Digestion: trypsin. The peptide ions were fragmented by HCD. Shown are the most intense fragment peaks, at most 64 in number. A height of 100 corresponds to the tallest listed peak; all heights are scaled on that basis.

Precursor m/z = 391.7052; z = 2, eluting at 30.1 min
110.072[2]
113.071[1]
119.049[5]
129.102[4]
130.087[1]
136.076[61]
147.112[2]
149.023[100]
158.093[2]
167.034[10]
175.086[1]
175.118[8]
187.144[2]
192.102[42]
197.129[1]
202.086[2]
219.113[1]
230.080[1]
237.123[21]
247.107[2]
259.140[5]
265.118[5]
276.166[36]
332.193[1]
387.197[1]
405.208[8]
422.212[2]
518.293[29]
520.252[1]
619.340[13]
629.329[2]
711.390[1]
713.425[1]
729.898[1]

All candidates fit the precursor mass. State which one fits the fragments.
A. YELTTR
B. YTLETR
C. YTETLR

B, which is YTLETR. b and y ions that find a matching peak: 3 for A, 6 for B and 4 for C.

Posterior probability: 99%
Matched peaks: 136.076 = imm Y, 158.093 = y1-NH3, 175.118 = y1, 237.123 = a2, 247.107 = b2-H2O, 259.140 = y2-NH3, 265.118 = b2, 276.166 = y2, 387.197 = y3-H2O, 405.208 = y3, 518.293 = y4, 619.340 = y5